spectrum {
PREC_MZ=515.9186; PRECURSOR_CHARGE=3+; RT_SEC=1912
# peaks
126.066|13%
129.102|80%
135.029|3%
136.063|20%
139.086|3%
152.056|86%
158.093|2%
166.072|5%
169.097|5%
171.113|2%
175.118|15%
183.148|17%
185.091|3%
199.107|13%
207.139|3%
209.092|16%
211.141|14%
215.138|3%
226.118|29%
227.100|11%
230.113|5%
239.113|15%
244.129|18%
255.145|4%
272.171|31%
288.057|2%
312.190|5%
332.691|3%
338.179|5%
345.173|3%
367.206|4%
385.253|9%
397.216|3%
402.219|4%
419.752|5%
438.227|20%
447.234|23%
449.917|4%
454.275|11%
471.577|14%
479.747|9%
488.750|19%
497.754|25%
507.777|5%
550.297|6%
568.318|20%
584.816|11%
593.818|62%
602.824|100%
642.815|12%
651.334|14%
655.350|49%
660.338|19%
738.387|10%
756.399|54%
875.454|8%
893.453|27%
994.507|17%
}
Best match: KDPLTHTSNS[Phospho]LPR (65%); KDPLTHTS[Phospho]NSLPR (30%)
The doubt is over which residue is modified.
Species: Homo sapiens
Peaks accounted for for the first candidate: 175.118 -> y1; 272.171 -> y2; 385.253 -> y3; 244.129 -> b2; 397.216 -> b7++; 994.507 -> b9; 497.754 -> b9++; 158.093 -> y1-NH3; 255.145 -> y2-NH3; 454.275 -> y4-H3PO4; 568.318 -> y5-H3PO4; 655.350 -> y6-H3PO4; 756.399 -> y7-H3PO4; 893.453 -> y8-H3PO4; 447.234 -> y8-H3PO4++; 602.824 -> y11-H3PO4++; 642.815 -> y11-H2O++; 660.338 -> y12-H3PO4++; 226.118 -> b2-H2O; 227.100 -> b2-NH3; 338.179 -> b6-NH3++; 488.750 -> b9-H2O++; 215.138 -> internal-LT; 239.113 -> internal-TH; 312.190 -> internal-PLT; 550.297 -> internal-PLTHT

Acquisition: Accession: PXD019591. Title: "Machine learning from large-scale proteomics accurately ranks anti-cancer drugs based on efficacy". Sample: Homo sapiens. Recorded for this sample: material: cancer cell line. Protease: trypsin. MS used: Q Exactive Plus.